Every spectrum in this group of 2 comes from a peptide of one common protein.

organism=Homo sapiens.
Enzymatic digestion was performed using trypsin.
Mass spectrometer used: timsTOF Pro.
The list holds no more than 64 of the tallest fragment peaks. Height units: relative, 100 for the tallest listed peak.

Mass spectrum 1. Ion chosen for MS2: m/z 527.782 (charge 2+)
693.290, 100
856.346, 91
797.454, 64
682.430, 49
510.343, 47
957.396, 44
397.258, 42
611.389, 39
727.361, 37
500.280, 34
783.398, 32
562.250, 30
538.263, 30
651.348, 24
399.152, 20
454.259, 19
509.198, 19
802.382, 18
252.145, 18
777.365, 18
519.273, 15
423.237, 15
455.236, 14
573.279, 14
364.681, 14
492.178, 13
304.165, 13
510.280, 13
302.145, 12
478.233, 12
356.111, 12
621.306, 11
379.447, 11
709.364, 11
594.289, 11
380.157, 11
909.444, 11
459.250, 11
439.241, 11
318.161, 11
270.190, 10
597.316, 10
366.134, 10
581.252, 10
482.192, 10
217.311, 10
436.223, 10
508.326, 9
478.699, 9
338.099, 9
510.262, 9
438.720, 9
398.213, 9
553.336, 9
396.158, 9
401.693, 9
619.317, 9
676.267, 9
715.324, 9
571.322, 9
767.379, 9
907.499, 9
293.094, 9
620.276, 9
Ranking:
1. EQDATIHLK (0.99)
Ions assigned:
356.111 b3-NH3
397.258 y3
423.237 int. ATIH
454.259 y8-H2O++
510.343 y4
519.273 precursor-NH3++
611.389 y5
682.430 y6
777.365 b7-H2O
797.454 y7
907.499 y8-H2O

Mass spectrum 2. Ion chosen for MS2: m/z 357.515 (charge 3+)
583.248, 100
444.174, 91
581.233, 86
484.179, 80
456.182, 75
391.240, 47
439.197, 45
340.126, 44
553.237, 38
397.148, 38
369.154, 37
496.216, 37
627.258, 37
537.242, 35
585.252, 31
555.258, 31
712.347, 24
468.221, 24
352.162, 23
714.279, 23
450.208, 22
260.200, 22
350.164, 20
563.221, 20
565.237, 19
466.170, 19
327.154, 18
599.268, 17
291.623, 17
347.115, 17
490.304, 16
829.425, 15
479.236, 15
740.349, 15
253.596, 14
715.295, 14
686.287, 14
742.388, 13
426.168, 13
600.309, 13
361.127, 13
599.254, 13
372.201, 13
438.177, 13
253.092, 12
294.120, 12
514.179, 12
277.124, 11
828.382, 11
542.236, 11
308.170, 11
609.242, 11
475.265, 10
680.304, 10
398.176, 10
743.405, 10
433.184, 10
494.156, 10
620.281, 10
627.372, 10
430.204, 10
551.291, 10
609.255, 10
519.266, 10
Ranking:
1. PSGSDHVMLK (0.99)
Ions assigned:
260.200 y2
340.126 int. SDH
352.162 int. DHV
391.240 y3
397.148 int. GSDH
426.168 b5-H2O
439.197 int. SDHV
444.174 b5
490.304 y4
553.237 a6
563.221 b6-H2O
581.233 b6
627.372 y5
680.304 b7
742.388 y6
829.425 y7

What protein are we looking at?
Neural cell adhesion molecule 1 (NCAM1, P13591).

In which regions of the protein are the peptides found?
EQDATIHLK (295-303), PSGSDHVMLK (663-672).

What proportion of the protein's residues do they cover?
The protein has 858 residues and they cover 19 of them (2%).